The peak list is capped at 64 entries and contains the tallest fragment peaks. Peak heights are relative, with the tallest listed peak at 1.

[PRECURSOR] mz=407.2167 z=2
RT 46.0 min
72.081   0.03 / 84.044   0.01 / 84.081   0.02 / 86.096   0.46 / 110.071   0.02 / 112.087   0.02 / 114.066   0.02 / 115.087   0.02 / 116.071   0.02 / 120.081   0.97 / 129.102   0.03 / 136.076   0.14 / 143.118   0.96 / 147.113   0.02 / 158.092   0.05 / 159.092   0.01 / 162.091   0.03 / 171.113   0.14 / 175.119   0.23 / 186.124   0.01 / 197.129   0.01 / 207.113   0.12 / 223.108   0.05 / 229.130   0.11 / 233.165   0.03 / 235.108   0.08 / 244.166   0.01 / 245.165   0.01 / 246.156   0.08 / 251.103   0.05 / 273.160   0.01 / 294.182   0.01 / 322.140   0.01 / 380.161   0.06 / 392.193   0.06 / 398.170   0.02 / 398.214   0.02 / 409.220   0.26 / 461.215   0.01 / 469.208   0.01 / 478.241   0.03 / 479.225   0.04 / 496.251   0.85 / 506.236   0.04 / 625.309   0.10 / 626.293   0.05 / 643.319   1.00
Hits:
1) GLFSYAR | 0.99
Mods: none; Theoretical neutral mass: 812.4181 Da; Matched intensity: 94%; Backbone bonds with an ion: 5 of 6; Protein: Membrane protein FtsH1 (TGME49_259260, S8F7C1); Species: Toxoplasma gondii; Measured neutral mass: 812.419 Da
Ion assignments:
643.319: y5
120.081: immonium F
143.118: a2
496.251: y4
86.096: immonium L/I
409.220: y3
175.119: y1
136.076: immonium Y
171.113: b2
207.113: int FS-CO
229.130: y2-NH3
625.309: y5-H2O
235.108: int FS
246.156: y2
392.193: y3-NH3
380.161: int FSY-H2O
223.108: int SY-CO
158.092: y1-NH3
626.293: y5-NH3
251.103: int SY
479.225: y4-NH3
478.241: y4-H2O
112.087: immonium R-NH3
398.170: int FSY
398.214: prec-H2O++
322.140: int SYA
469.208: int FSYA

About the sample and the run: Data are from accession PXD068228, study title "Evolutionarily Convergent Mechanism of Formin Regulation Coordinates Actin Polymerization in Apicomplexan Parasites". Sample origin: Toxoplasma gondii ME49. Experimental condition: strain: ME49; extract: in-gel tryptic digest. The digestion used trypsin. The experiment used Orbitrap Eclipse as its mass spectrometer.